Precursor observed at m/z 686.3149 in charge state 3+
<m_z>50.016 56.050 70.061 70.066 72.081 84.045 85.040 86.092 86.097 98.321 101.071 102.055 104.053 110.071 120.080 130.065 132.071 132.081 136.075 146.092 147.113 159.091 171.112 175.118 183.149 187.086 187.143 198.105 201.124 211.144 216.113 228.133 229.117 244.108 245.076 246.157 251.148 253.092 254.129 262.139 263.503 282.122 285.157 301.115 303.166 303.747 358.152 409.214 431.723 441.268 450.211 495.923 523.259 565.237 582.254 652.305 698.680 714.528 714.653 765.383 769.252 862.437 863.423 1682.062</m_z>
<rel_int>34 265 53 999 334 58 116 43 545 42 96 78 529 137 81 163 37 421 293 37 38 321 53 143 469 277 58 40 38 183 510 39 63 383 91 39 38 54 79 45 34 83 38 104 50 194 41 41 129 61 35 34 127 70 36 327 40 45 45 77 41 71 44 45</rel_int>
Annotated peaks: 175.118 is y1 +R, 409.214 is y3 +SF, 523.259 is y4 +N, 262.139 is y4++, 652.305 is y5 +E, 765.383 is y6 +I, 862.437 is y7 +P, 431.723 is y7++, 244.108 is b2 +GW, 358.152 is b4 +GG, 216.113 is a2, 183.149 is int. PI-CO, 211.144 is int. PI, 253.092 is int. HD, 70.066 is imm P, 84.045 is imm E-H2O, 86.097 is imm L/I, 101.071 is imm Q, 102.055 is imm E, 104.053 is imm M, 110.071 is imm H, 120.080 is imm F, 159.091 is imm W
Suggested sequence: GWGGPTHDQAGMPIENSFR
P(correct): 0.90
PTMs: none | Elemental formula: C89H129N27O28S | Calculated monoisotopic mass: 2055.9221 Da | Error: +0.4 ppm | Explained intensity: 60% | Bonds covered: 8 of 18 | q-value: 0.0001 | Protein match: Phosphoketolase (FTRO_0080320, A0A3F3H105) | Position in protein: 295-313 | Taxon: Fructobacillus tropaeoli | Measured neutral mass: 2055.923 Da | Order not fixed by the main ion series: G1-W2, P5-M12, S17-F18

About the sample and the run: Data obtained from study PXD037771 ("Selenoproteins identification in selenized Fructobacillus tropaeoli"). This one is from Fructobacillus tropaeoli. The protease here was trypsin. The peptide ions were fragmented by HCD; the mass spectrometer was Q Exactive HF.